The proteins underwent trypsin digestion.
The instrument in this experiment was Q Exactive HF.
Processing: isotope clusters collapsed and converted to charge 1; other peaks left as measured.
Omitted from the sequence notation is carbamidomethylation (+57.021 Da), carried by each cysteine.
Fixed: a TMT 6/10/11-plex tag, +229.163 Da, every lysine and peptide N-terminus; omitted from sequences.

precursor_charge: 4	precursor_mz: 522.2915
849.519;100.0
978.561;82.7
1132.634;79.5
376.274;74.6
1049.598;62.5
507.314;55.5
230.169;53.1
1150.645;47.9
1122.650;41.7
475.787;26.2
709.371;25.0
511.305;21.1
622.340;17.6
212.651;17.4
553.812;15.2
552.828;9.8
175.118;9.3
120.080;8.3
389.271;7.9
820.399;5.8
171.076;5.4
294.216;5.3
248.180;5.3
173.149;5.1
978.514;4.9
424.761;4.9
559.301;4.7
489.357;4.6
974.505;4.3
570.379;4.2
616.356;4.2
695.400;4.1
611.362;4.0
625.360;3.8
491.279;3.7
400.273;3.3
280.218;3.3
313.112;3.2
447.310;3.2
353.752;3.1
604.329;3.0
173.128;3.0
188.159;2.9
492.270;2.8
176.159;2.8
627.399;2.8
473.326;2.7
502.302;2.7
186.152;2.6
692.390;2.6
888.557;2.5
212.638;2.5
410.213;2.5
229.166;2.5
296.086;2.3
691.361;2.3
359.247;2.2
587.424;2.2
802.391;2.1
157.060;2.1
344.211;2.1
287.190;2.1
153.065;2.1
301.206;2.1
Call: KFEDATVQSDMK - 0.99
PTMs: only the fixed ones
Chemical formula: C83[13C]12H155N18[15N]3O28S
Intensity explained: 64%
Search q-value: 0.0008
Precursor neutral mass: 2085.137 Da
Residues whose order the peaks leave open: F2-D4
Matched peaks: b4+ 978.561, b6-H2O+ 1132.634, y1+ 376.274, b5+ 1049.598, y2+ 507.314, whole tag 230.169, b6+ 1150.645, a6+ 1122.650, y4+ 709.371, y3+ 622.340, immonium F 120.080, y5-NH3+ 820.399, b1++ 294.216, b7-H2O++ 616.356, b7++ 625.360, y3-H2O+ 604.329, y5-H2O++ 410.213, y4-H2O+ 691.361, y1-NH3+ 359.247, b1+ 587.424